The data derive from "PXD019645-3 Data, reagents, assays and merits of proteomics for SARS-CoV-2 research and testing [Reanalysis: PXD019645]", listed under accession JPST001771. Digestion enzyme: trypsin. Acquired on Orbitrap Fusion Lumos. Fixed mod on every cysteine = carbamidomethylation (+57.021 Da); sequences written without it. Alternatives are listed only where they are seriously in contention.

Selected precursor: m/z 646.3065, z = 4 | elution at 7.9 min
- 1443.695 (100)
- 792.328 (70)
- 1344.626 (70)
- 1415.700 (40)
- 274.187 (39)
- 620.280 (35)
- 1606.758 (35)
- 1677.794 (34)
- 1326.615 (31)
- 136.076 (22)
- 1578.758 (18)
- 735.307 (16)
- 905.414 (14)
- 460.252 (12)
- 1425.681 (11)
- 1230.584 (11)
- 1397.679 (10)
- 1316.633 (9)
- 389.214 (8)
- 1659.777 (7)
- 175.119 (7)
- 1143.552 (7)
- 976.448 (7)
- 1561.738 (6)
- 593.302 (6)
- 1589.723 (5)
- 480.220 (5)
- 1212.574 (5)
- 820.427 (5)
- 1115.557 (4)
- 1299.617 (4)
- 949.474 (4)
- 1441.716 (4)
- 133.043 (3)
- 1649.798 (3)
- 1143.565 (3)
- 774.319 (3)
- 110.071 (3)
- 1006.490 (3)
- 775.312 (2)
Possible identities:
- VNEHLQVEGHSNVYAIGDCADVR	0.99
Intensity explained: 96%
Order not shown by the fragments: V1-H4, Q6-V7
Peak labels: {"175.119": "y1", "274.187": "y2", "389.214": "y3", "460.252": "y4", "620.280": "y5", "735.307": "y6", "792.328": "y7", "905.414": "y8", "976.448": "y9", "480.220": "b4", "593.302": "b5", "820.427": "b7", "949.474": "b8", "1006.490": "b9", "1143.552": "b10", "1230.584": "b11", "1344.626": "b12", "1443.695": "b13", "1606.758": "b14", "1677.794": "b15", "774.319": "y7-H2O", "1212.574": "b11-H2O", "1326.615": "b12-H2O", "1425.681": "b13-H2O", "1589.723": "b14-NH3", "1659.777": "b15-H2O", "1115.557": "a10", "1316.633": "a12", "1415.700": "a13", "1578.758": "a14", "1649.798": "a15", "110.071": "imm(H)", "133.043": "imm(C(cam))", "136.076": "imm(Y)"}